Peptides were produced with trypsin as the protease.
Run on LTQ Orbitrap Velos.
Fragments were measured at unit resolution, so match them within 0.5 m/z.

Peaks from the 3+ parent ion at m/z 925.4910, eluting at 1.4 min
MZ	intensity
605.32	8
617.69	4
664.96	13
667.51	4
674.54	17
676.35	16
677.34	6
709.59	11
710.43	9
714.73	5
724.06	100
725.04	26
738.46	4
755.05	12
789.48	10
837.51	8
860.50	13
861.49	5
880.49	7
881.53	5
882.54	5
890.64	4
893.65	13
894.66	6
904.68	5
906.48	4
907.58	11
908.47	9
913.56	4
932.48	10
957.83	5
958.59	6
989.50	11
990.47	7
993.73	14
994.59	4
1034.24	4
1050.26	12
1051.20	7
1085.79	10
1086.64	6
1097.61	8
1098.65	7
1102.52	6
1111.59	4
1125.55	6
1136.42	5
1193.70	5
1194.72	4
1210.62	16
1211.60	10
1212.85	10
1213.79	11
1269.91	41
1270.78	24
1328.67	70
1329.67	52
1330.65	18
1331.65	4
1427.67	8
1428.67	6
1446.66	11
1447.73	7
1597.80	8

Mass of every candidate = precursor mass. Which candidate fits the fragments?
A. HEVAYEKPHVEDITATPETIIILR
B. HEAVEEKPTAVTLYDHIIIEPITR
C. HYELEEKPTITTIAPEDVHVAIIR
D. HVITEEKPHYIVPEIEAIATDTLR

Option D.

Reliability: 0.99
Ions assigned:
m/z 605.32: y5
m/z 676.35: y6
m/z 789.48: y7
m/z 860.50: y8
m/z 989.50: y9
m/z 1102.52: y10
m/z 1328.67: y12
m/z 664.96: y12^2+
m/z 1427.67: y13
m/z 1269.91: y22^2+
m/z 837.51: b7
m/z 674.54: b11^2+
m/z 1446.66: b12
m/z 724.06: b12^2+
m/z 893.65: b15^2+
m/z 993.73: b17^2+
m/z 1050.26: b18^2+
m/z 1085.79: b19^2+
m/z 1193.70: b21^2+
m/z 906.48: a8
m/z 677.34: y6 iso1
m/z 861.49: y8 iso1
m/z 990.47: y9 iso1
m/z 1329.67: y12 iso1
m/z 1428.67: y13 iso1
m/z 1447.73: b12 iso1